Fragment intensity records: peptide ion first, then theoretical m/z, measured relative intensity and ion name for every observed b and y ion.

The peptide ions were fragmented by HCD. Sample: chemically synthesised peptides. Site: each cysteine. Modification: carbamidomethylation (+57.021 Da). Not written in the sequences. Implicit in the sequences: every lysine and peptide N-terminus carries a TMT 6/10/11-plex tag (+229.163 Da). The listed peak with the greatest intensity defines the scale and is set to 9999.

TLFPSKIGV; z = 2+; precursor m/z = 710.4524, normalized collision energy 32
288.19=100 "y3"
331.22=4599 "b1"
415.27=300 "y6 2+"
444.30=6401 "b2"
488.81=300 "y7 2+"
566.86=5097 "b6 2+"
591.37=8998 "b3"
623.40=6601 "b7 2+"
645.45=800 "y4"
651.91=2800 "b8 2+"
732.48=700 "y5"
775.46=400 "b5"
829.53=9999 "y6"
976.60=3601 "y7"
1089.69=2199 "y8"

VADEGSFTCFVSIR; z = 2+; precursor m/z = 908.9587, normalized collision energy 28
175.12=3000 "y1"
288.20=300 "y2"
329.24=5097 "b1"
375.24=800 "y3"
400.28=2099 "b2"
474.30=500 "y4"
515.30=9999 "b3"
621.37=500 "y5"
644.35=2300 "b4"
701.37=400 "b5"
781.40=600 "y6"
788.40=900 "b6"
882.45=800 "y7"
935.47=1000 "b7"
1029.52=700 "y8"
1116.55=300 "y9"
1173.57=2400 "y10"
1196.55=700 "b9"
1302.61=5097 "y11"
1343.61=700 "b10"
1417.64=1100 "y12"
1442.68=900 "b11"
1488.68=2500 "y13"
1529.71=300 "b12"
1642.80=500 "b13"

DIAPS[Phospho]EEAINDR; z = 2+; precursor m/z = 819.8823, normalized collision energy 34
175.12=6498 "y1"
290.15=400 "y2"
345.20=9999 "b1"
404.19=900 "y3"
458.28=6699 "b2"
517.27=500 "y4"
529.32=8398 "b3"
588.31=2600 "y5"
626.37=300 "b4"
717.35=1200 "y6"
846.40=700 "y7"
1294.57=300 "y11"

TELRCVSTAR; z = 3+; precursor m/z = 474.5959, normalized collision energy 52
175.12=9999 "y1"
246.16=1500 "y2"
331.22=5000 "b1"
347.20=900 "y3"
365.23=2400 "b4 2+"
434.24=3999 "y4"
445.24=900 "b5 2+"
460.26=9301 "b2"
481.76=500 "y8 2+"
533.30=1700 "y5"
573.34=1999 "b3"
693.33=1800 "y6"

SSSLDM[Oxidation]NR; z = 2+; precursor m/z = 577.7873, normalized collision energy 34
175.12=1904 "y1"
289.16=952 "y2"
317.20=952 "b1"
404.23=476 "b2"
436.20=3808 "y3"
491.27=952 "b3"
604.35=1428 "b4"
719.38=9999 "b5"
866.41=476 "b6"
980.46=476 "b7"

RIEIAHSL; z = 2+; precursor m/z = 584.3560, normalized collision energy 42
110.07=9999 "imm(H)"
132.10=500 "y1"
219.13=700 "y2"
356.19=500 "y3"
371.24=1100 "b4 2+"
386.27=900 "b1"
406.76=1500 "b5 2+"
475.29=1200 "b6 2+"
518.81=600 "b7 2+"
628.40=2500 "b3"
741.48=1899 "b4"
812.52=2800 "b5"

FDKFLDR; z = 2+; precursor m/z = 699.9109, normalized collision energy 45
175.12=9999 "y1"
290.15=600 "y2"
377.24=1400 "b1"
403.23=600 "y3"
454.28=900 "y5 2+"
492.27=5297 "b2"
498.80=500 "b4 2+"
511.80=100 "y6 2+"
550.30=800 "y4"
555.34=200 "b5 2+"
612.86=1200 "b6 2+"
849.52=500 "b3"
907.56=2300 "y5"
996.59=400 "b4"
1022.58=300 "y6"

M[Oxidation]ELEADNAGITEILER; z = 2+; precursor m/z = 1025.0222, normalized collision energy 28
175.12=7402 "y1"
304.16=800 "y2"
377.21=3701 "b1"
417.25=1800 "y3"
506.25=4199 "b2"
530.33=4199 "y4"
619.33=3100 "b3"
659.37=900 "y5"
748.37=4199 "b4"
760.42=1800 "y6"
819.41=1700 "b5"
873.50=500 "y7"
930.53=2400 "y8"
934.44=7900 "b6"
1001.56=1800 "y9"
1048.48=900 "b7"
1115.61=9999 "y10"
1119.52=1000 "b8"
1176.54=800 "b9"
1230.63=1300 "y11"
1289.62=900 "b10"
1301.67=2700 "y12"
1430.71=1300 "y13"
1519.71=400 "b12"
1543.80=1000 "y14"
1874.93=300 "b15"

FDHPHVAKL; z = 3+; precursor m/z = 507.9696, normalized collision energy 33
315.17=1300 "b3 2+"
363.69=400 "b4 2+"
377.24=500 "b1"
398.77=3300 "y5 2+"
432.22=5698 "b5 2+"
447.29=6098 "y6 2+"
481.76=1700 "b6 2+"
489.36=2400 "y2"
492.27=9701 "b2"
515.82=900 "y7 2+"
517.27=700 "b7 2+"
560.40=9799 "y3"
629.32=9999 "b3"
659.47=7997 "y4"
726.38=200 "b4"
796.52=1600 "y5"
863.44=200 "b5"
893.58=400 "y6"

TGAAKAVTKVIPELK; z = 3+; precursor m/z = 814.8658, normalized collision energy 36
331.22=2700 "b1"
358.23=200 "y4 2+"
376.28=4099 "y1"
388.24=500 "b2"
444.29=400 "b5 2+"
459.28=600 "b3"
479.81=600 "b6 2+"
489.36=2199 "y2"
529.34=700 "b7 2+"
530.31=500 "b4"
579.87=400 "b8 2+"
618.40=400 "y3"
642.94=500 "y7 2+"
693.46=700 "y8 2+"
715.46=9999 "y4"
742.99=300 "y9 2+"
758.49=4699 "b9 2+"
778.51=400 "y10 2+"
808.03=6601 "b10 2+"
828.54=1899 "y5"
864.57=5600 "b11 2+"
887.57=600 "b5"
927.61=700 "y6"
958.61=400 "b6"
977.62=800 "b13 2+"
992.66=300 "y12 2+"
1034.16=300 "b14 2+"
1056.69=600 "y14 2+"
1057.68=500 "b7"
1158.72=200 "b8"
1284.87=200 "y7"
1385.91=200 "y8"

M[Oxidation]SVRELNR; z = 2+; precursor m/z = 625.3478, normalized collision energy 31
175.12=9999 "y1"
289.16=690 "y2"
377.21=1379 "b1"
393.73=1034 "y6 2+"
402.25=6205 "y3"
437.25=1034 "y7 2+"
464.24=690 "b2"
531.29=2069 "y4"
538.29=2069 "b7 2+"
719.41=690 "b4"
786.46=690 "y6"
848.45=2759 "b5"
873.49=1379 "y7"
961.53=690 "b6"
1075.58=5864 "b7"

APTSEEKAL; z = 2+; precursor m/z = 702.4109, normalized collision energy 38
132.10=100 "y1"
301.21=9999 "b1"
398.26=200 "b2"
499.31=600 "b3"
552.31=1400 "y8 2+"
560.40=1999 "y3"
586.34=600 "b4"
601.35=1999 "b7 2+"
636.86=2099 "b8 2+"
689.44=1500 "y4"
715.38=1100 "b5"
818.48=600 "y5"
844.42=1000 "b6"
905.51=1000 "y6"
1006.56=900 "y7"
1103.61=7402 "y8"

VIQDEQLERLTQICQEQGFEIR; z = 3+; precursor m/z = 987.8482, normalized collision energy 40
175.12=9999 "y1"
288.20=8197 "y2"
329.24=7597 "b1"
417.25=400 "y3"
442.32=3401 "b2"
564.31=600 "y4"
570.38=2800 "b3"
621.34=1899 "y5"
670.87=800 "b9 2+"
685.41=5898 "b4"
749.39=2900 "y6"
777.94=700 "b11 2+"
814.45=2300 "b5"
841.97=1999 "b12 2+"
878.44=1500 "y7"
889.45=1100 "y14 2+"
898.51=1200 "b13 2+"
942.51=3601 "b6"
1010.52=500 "y16 2+"
1042.55=1000 "b15 2+"
1055.59=1400 "b7"
1074.55=1400 "y17 2+"
1107.08=800 "b16 2+"
1139.07=3899 "y18 2+"
1166.53=2900 "y9"
1184.64=1500 "b8"
1199.62=600 "b18 2+"
1260.61=600 "y20 2+"
1279.61=1999 "y10"
1317.15=1200 "y21 2+"
1337.67=500 "b20 2+"
1394.21=1100 "b21 2+"
1407.67=1200 "y11"
1508.72=1600 "y12"